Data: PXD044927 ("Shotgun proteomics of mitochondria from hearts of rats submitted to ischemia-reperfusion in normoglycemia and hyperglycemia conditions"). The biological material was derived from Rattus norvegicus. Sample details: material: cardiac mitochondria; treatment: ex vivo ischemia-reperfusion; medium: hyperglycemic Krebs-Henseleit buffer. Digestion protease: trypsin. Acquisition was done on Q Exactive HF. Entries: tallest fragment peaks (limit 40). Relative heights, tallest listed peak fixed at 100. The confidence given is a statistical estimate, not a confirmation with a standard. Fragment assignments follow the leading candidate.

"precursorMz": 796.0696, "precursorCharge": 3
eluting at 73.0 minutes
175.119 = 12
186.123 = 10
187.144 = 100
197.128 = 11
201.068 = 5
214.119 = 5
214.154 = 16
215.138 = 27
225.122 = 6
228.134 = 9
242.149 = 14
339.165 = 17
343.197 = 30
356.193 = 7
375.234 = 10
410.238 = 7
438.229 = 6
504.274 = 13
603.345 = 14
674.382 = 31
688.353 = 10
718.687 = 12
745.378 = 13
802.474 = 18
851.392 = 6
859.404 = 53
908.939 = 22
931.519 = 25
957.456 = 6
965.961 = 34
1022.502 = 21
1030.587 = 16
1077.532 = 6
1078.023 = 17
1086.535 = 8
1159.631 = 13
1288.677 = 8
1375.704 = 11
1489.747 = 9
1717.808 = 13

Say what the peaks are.
| m/z | ion |
|---|---|
| 175.119 | y1 +R |
| 375.234 | y3 +TV |
| 504.274 | y4 +E |
| 603.345 | y5 +V |
| 674.382 | y6 +A |
| 802.474 | y7 +K |
| 931.519 | y8 +E |
| 1030.587 | y9 +V |
| 1159.631 | y10 +E |
| 1288.677 | y11 +E |
| 1375.704 | y12 +S |
| 688.353 | y12++ |
| 1489.747 | y13 +N |
| 745.378 | y13++ |
| 1717.808 | y14 +C(+125.05) |
| 859.404 | y14++ |
| 908.939 | y15++ +V |
| 965.961 | y16++ +N |
| 1022.502 | y17++ +L |
| 1086.535 | y18++ +Q |
| 215.138 | b2 +TI |
| 343.197 | b3 +Q |
| 957.456 | y16-NH3++ |
| 1077.532 | y18-H2O++ |
| 1078.023 | y18-NH3++ |
| 197.128 | b2-H2O |
| 187.144 | a2 |
| 186.123 | int. NV-CO |
| 214.119 | int. NV |
| 214.154 | int. IQ-CO |
| 228.134 | int. LN |
| 242.149 | int. IQ |
| 356.193 | int. QLN |

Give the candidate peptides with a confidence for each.
TIQLNVC(+125.05)NSEEVEKAVETVR, confident

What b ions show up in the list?
b2 and b3.

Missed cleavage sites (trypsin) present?
1 found, after K14.

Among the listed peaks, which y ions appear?
y1, y3, y4, y5, y6, y7, y8, y9, y10, y11, y12, y13, y14, y15, y16, y17 and y18.